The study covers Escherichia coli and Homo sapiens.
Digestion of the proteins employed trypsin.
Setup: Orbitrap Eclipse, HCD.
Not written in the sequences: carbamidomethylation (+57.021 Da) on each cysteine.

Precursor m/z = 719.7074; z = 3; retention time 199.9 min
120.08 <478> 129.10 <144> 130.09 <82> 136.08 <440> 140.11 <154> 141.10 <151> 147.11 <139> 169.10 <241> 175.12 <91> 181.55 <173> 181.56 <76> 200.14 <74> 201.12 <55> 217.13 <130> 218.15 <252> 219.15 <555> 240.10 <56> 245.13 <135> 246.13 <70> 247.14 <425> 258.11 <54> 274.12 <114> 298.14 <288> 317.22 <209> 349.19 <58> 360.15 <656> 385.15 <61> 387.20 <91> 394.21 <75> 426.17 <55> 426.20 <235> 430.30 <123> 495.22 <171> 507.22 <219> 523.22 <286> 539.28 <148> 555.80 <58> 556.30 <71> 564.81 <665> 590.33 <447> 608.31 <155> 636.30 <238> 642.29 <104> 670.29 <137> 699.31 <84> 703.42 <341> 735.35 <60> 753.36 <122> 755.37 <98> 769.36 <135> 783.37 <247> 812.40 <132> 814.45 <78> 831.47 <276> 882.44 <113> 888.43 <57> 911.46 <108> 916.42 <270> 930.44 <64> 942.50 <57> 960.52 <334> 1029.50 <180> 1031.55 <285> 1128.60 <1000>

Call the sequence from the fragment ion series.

Neutral precursor mass: 2156.100 Da, from m/z 719.7074 at charge 3+.

y ladder from the C-terminus, baseline water + proton = 19.018:
y1 147.11: +128.09 = K
y2 218.15: +71.04 = A
y3 317.22: +99.07 = V
y4 430.30: +113.08 = L/I
y5 590.33: +160.03 = C(+57.02)
y6 703.42: +113.09 = L/I
y7 831.47: +128.05 = Q
y8 960.52: +129.05 = E
y9 1031.55: +71.03 = A
y10 1128.60: +97.05 = P
From the final y ion to the whole peptide (MH+): 1028.51 = unidentified residues

b series, N-terminal end first, starting from the mass of a proton (1.007):
b2 247.14: +246.13 = a gap that fits F + V (order open)
b3 394.21: +147.07 = F
b(n) 753.36: +359.15 = unidentified residues
b(n) 916.42: +163.06 = Y
b(n) 1029.50: +113.08 = L/I

What the steps support is [gap 246.13]F[gap 359.15]YLPAEQLCLVAK; they leave the rest open. Any L could be I.

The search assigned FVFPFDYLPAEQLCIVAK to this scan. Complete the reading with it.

Gap 246.13 -> FV (246.137)
Gap 359.15 -> PFD (359.148)
The whole peptide comes to 2156.102 Da, against 2156.100 measured.

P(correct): 0.99
Fragment assignments:
ion	m/z
y10	1128.60
y10 2+	564.81
PFD internal	360.15
a2	219.15
immonium F	120.08
y5	590.33
immonium Y	136.08
b2	247.14
y6	703.42
y8	960.52
PAE internal	298.14
PFDY internal	523.22
y9	1031.55
y7	831.47
b7	916.42
y2	218.15
PA internal	169.10
PFDYL internal	636.30
PAEQ internal	426.20
FPFD internal	507.22
y3	317.22
b8	1029.50
PA-CO internal	141.10
PAEQL internal	539.28
y1-H2O	129.10
y1	147.11
FP internal	245.13
FP-CO internal	217.13
y4	430.30
b6	753.36
LC internal	274.12
LCI internal	387.20
PAEQLC internal	699.31
y1-NH3	130.09
y7-NH3	814.45
b3	394.21
y2-H2O	200.14
y10-H2O 2+ isotope	556.30
LC-CO internal	246.13
b6-H2O	735.35
y10-H2O 2+	555.80
y8-H2O	942.50
a7	888.43
EQ-H2O internal	240.10
y2-NH3	201.12
FDY internal	426.17
EQ internal	258.11